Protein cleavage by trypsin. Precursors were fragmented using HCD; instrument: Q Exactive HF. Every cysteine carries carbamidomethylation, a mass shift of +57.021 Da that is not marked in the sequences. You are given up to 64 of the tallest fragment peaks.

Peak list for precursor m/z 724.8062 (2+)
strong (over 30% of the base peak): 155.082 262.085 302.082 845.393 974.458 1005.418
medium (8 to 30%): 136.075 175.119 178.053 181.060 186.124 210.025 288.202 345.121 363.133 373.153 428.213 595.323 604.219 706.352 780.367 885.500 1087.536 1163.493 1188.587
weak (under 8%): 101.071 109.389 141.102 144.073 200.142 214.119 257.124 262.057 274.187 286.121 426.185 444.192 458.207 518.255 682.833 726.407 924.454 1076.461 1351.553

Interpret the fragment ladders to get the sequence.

Given a precursor m/z of 724.8062 and a charge of 2+, the neutral mass equals 1447.598 Da.

y-ion series, C-terminus onward, starting at 19.018 (water plus a proton):
y1 175.119: +156.101 = R
y2 288.202: +113.083 = L/I
y(n) 845.393: +557.191 = a gap (residues unknown)
y(n) 1005.418: +160.025 = C(+57.02)
y(n) 1076.461: +71.043 = A
y(n) 1163.493: +87.032 = S
y(n) 1351.553: +188.060 = possibly G + M, or S + T
Beyond the last y ion, up to the whole peptide (MH+): 97.05 = P

b series, read from the N-terminus, starting from a proton (1.007):
b2 155.082: +154.075 = possibly G + P
b3 286.121: +131.039 = M
b4 373.153: +87.032 = S
b5 444.192: +71.039 = A
b6 604.219: +160.027 = C(+57.02)

b 155.082 plus y 1351.553 differs from the neutral mass plus two protons by 57.02 = G

So far the sequence reads PGMSAC(557.191 Da)LR, with masses in place of the unread parts. I and L are not distinguished.

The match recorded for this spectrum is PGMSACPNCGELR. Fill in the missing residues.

557.191 = PNC[Carbamidomethyl]GE (calculated 557.190)
The whole peptide comes to 1447.601 Da, against 1447.598 measured.

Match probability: 0.99
Peaks accounted for: y1 175.119, y2 288.202, y7 845.393, y8 1005.418, y9 1076.461, y10 1163.493, y12 1351.553, b2 155.082, b3 286.121, b4 373.153, b5 444.192, b6 604.219